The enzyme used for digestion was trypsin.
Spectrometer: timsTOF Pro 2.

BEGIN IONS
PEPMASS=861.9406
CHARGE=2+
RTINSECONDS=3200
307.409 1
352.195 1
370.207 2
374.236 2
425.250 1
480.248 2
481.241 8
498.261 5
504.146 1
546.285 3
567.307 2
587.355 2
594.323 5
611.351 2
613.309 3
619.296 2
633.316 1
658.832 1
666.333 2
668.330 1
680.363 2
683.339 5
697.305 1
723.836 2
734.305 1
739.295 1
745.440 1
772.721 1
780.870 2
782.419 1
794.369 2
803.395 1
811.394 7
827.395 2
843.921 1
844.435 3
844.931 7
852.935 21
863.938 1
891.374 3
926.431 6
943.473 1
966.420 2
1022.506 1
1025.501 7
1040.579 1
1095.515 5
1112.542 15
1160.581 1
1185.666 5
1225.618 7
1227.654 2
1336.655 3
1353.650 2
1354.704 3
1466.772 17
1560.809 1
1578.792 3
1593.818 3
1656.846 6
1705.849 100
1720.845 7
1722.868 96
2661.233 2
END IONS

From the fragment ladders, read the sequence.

Precursor (2+) at m/z 861.9406: neutral mass 1721.867 Da.

y ions, from the C-terminus, starting at water plus a proton (19.018):
y 374.236: +355.218 = a stretch of undetermined residues
y 546.285: +172.049 = a mass that would fit D + G
y 683.339: +137.054 = H
y 811.394: +128.055 = Q
y 926.431: +115.037 = D
y 1025.501: +99.070 = V
y 1112.542: +87.041 = S
y 1225.618: +113.076 = L/I
y 1466.772: +241.154 = a mass that would fit L/I + Q
From: last y ion; to: whole peptide (MH+); difference: 256.10 = tentatively Q + Q

b ladder, read from the N-terminal end, beginning with a proton (1.007):
b 370.207: +369.200 = a stretch of undetermined residues
b 498.261: +128.054 = Q
b 611.351: +113.090 = L/I

b 370.207 plus y 1466.772 differs from the neutral mass plus two protons by 113.10 = L/I

Together the steps give (256.10 Da)LQLSVDQH(172.049 Da)(355.218 Da), with each open stretch written as its mass. Mass does not tell L from I, so L stands for either.

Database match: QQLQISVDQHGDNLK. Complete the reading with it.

256.10: QQ, 256.117 by calculation
172.049: GD, 172.048 by calculation
355.218: NLK, 355.222 by calculation
Calculated mass 1721.870 Da; observed 1721.867 Da.

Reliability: 0.99
Interpreted peaks:
352.20  b3-H2O
370.21  b3
374.24  y3
480.25  b4-H2O
481.24  b4-NH3
498.26  b4
546.29  y5
594.32  b5-NH3
611.35  b5
613.31  y11 2+
666.33  y6-NH3
668.33  y12-H2O 2+
680.36  b6-H2O
683.34  y6
723.84  b13-NH3 2+
794.37  y7-NH3
811.39  y7
852.94  precursor-H2O 2+
926.43  y8
1025.50  y9
1095.52  y10-NH3
1112.54  y10
1160.58  b10-NH3
1225.62  y11
1336.66  y12-NH3
1353.65  y12
1466.77  y13
1722.87  precursor